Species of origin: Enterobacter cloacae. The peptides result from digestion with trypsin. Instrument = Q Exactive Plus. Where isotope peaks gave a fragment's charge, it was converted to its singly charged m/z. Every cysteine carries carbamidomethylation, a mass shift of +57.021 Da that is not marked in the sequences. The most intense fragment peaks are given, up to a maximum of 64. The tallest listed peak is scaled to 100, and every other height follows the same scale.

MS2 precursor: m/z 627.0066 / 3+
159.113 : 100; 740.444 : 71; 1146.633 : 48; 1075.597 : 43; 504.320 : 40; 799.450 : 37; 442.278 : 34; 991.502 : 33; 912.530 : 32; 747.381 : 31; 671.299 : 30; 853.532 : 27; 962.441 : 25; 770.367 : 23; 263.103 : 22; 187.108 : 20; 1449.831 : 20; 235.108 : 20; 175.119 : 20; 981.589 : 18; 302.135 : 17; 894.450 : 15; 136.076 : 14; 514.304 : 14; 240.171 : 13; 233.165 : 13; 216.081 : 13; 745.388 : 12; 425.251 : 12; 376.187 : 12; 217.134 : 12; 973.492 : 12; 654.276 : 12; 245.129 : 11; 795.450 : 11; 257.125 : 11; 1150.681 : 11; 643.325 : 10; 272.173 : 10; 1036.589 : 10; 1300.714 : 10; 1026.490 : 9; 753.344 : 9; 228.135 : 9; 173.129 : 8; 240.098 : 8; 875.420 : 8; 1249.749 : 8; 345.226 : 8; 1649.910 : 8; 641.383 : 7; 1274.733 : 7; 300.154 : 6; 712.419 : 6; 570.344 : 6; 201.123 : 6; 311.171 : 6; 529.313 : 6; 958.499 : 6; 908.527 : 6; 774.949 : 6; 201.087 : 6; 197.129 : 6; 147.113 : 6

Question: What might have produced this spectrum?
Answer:
1. QNLDEAVQQLLGQPGLR | firm

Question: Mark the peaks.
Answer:
175.12  y1
300.15  internal-EAV
345.23  y3
425.25  y4-NH3
442.28  y4
570.34  y5
654.28  b6-NH3
671.30  b6
740.44  y7
753.34  b7-NH3
770.37  b7
853.53  y8
981.59  y9
1026.49  b9

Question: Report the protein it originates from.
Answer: Virulence effector SrfC (TUM16652_36070, A0ABD0BU28), residues 412 to 428 (other genes whose proteins hold it: 1).

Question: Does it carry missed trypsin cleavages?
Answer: Zero.